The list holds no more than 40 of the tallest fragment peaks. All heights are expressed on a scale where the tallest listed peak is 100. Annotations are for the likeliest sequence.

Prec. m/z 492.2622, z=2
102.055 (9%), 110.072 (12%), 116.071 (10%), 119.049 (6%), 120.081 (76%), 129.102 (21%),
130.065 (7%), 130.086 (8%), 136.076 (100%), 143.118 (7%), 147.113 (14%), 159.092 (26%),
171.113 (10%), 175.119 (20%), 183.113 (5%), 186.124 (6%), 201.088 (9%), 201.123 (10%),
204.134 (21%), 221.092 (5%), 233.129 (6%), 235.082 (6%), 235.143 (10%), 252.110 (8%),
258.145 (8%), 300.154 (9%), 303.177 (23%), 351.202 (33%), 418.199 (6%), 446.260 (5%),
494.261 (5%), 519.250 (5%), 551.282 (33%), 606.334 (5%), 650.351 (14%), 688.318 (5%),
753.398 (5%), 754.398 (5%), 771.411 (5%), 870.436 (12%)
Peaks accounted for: [(136.076, "imm Y"), (120.081, "imm F"), (351.202, "y3"), (551.282, "y5"), (129.102, "y1-H2O"), (204.134, "y2"), (650.351, "y6"), (147.113, "y1"), (870.436, "y8"), (171.113, "b2"), (201.088, "internal-GE[+14.0157]"), (300.154, "internal-VGE[+14.0157]"), (130.086, "y1-NH3"), (143.118, "a2"), (186.124, "y2-H2O"), (221.092, "internal-GY"), (494.261, "y4")]
Leading candidate: IGYVGE[+14.0157]FGK 90%
Molecular formula: C47H70N10O13 | Explained intensity: 65% | Bond coverage: 8 of 8 | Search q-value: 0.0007 | Protein: 4-amino-5-hydroxymethyl-2-methylpyrimidine phosphate synthase (nmt-1, A7UXC1) | Location: 111-119 | Taxon: Neurospora crassa | Residues the ladder does not order: none

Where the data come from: Sample origin: Neurospora crassa. Mycelia lysed, reduced, alkylated, trypsin digested, C18 desalted; 200 µg peptides enriched for phosphopeptides by Fe3+-NTA IMAC; label-free LC-MS/MS on Q Exactive (HF) for global and phospho-proteome. Digested with trypsin.